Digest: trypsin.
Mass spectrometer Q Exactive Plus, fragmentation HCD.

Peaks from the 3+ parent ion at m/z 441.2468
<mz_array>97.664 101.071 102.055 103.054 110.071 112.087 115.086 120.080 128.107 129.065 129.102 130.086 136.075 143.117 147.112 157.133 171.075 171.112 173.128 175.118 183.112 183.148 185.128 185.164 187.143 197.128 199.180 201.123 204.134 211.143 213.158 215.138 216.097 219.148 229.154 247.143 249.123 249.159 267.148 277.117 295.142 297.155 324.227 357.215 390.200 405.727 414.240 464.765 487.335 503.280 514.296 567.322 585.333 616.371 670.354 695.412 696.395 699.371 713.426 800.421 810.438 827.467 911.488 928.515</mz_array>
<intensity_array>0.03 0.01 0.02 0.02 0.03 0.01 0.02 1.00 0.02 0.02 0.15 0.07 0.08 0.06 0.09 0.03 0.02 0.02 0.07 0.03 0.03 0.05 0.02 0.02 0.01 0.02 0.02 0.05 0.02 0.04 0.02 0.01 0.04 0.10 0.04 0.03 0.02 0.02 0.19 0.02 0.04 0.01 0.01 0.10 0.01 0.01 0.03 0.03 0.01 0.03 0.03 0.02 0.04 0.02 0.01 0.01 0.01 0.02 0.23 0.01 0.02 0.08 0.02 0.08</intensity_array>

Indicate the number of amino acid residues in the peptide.
The peptide is 11 residues long.

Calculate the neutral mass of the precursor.
1320.719 Da, which is the difference m/z − 1.00728 multiplied by 3.

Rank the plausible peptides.
#1 FFVTNPERLAK (confidence 0.99)

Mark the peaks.
imm(E) 102.06, imm(R-NH3) 112.09, imm(F) 120.08, y1-H2O 129.10, y1-NH3 130.09, y1 147.11, int(LA-CO) 157.13, int(LA) 185.13, y2-NH3 201.12, int(TN) 216.10, int(FV-CO) 219.15, int(FV) 247.14, a2 267.15, b2 295.14, y6^2 357.22, y7-NH3^2 405.73, y7^2 414.24, y8^2 464.77, y4 487.34, y9^2 514.30, int(PERLA) 567.32, y5 616.37, y6-H2O 695.41, y6-NH3 696.40, y6 713.43, y7-NH3 810.44, y7 827.47, y8-NH3 911.49, y8 928.52

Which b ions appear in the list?
b2.

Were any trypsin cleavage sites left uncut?
Yes: after R8 (1 in all).